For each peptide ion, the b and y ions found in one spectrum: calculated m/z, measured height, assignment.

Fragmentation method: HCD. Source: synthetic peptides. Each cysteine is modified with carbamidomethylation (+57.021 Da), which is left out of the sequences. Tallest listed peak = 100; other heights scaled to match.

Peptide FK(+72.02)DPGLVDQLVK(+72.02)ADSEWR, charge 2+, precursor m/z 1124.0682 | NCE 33
175.119 100 y1
348.192 38 b2
361.198 15 y2
463.219 48 b3
577.273 45 y4
692.300 26 y5
730.377 28 b6
763.337 47 y6
829.445 15 b7
892.963 20 y15^2
963.453 56 y7
1062.521 44 y8
1175.605 36 y9
1303.664 39 y10
1418.691 69 y11
1517.759 55 y12
1630.844 14 y13
1784.918 58 y15
1899.945 16 y16

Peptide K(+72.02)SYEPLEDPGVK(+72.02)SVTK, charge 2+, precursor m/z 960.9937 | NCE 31
147.113 10 y1
248.160 8 y2
288.155 55 b2
347.229 7 y3
434.261 13 y4
444.263 1 y8^2
451.219 78 b3
580.261 32 b4
634.377 24 y5
671.367 12 y12^2
677.314 1 b5
733.445 3 y6
735.888 1 y13^2
790.467 10 y7
837.417 1 b14^2
887.520 100 y8
919.441 3 b7
1002.547 18 y9
1034.468 1 b8
1131.589 9 y10
1188.542 1 b10
1244.673 5 y11
1287.610 1 b11
1341.726 63 y12
1470.769 6 y13
1487.726 1 b12
1633.832 5 y14
1720.864 2 y15

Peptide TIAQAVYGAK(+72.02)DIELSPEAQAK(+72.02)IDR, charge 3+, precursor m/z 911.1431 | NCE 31
175.119 28 y1
202.119 1 y3^2
215.139 22 b2
286.176 5 b3
290.146 13 y2
302.177 2 y4^2
403.230 8 y3
414.235 9 b4
485.272 14 b5
538.293 1 b10^2
550.291 47 y9^2
584.340 16 b6
593.807 11 y10^2
603.346 8 y4
650.349 2 y11^2
652.348 1 b12^2
674.383 17 y5
716.870 1 b13^2
747.404 6 b7
771.412 1 y13^2
773.412 2 b14^2
802.442 14 y6
804.425 3 b8
873.479 21 y7
875.462 11 b9
928.984 1 y15^2
993.013 1 y17^2
1002.521 6 y8
1075.578 2 b10
1099.574 100 y9
1165.100 1 b21^2
1186.606 42 y10
1190.605 7 b11
1221.642 1 b22^2
1279.155 1 b23^2
1299.690 18 y11
1303.689 1 b12
1428.733 10 y12
1432.732 5 b13
1541.817 1 y13
1656.844 1 y14
1985.019 1 y17

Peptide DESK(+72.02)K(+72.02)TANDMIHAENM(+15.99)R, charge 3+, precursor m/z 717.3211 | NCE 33
175.119 15 y1
245.077 76 b2
322.154 6 y2
332.109 8 b3
387.172 38 y6^2
436.197 21 y3
443.714 7 y7^2
509.234 7 y8^2
509.738 5 b8^2
532.225 6 b4
565.240 23 y4
566.747 9 y9^2
567.251 10 b9^2
623.769 20 y10^2
636.277 61 y5
659.287 39 y11^2
709.811 82 y12^2
773.336 100 y6
809.869 54 y13^2
833.389 3 b6
886.420 30 y7
904.426 2 b7
909.927 8 y14^2
953.443 25 y15^2
1017.460 15 y8
1018.469 9 b8
1132.487 12 y9
1133.496 7 b9
1246.530 10 y10
1317.567 10 y11
1418.615 9 y12

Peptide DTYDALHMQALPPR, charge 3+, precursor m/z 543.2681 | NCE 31
175.119 31 y1
217.082 31 b2
272.172 22 y2
369.224 100 y3
380.145 1 b3
406.726 1 y7^2
474.200 2 b8^2
475.255 39 y8^2
482.309 10 y4
495.172 1 b4
531.797 6 y9^2
553.346 27 y5
566.209 1 b5
567.316 18 y10^2
624.830 30 y11^2
630.290 2 b11^2
679.293 2 b6
681.404 27 y6
706.361 31 y12^2
727.343 1 b13^2
812.445 38 y7
816.352 1 b7
949.504 18 y8
1062.588 3 y9
1075.451 2 b9
1133.625 2 y10
1146.488 1 b10

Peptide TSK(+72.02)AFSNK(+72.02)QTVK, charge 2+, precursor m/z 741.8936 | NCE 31
147.113 38 y1
189.087 11 b2
246.181 6 y2
347.229 18 y3
389.203 47 b3
460.240 23 b4
475.287 20 y4
512.277 9 y8^2
607.309 5 b5
647.854 8 y10^2
675.404 21 y5
789.446 19 y6
876.479 61 y7
1023.547 100 y8
1094.584 82 y9
1294.700 18 y10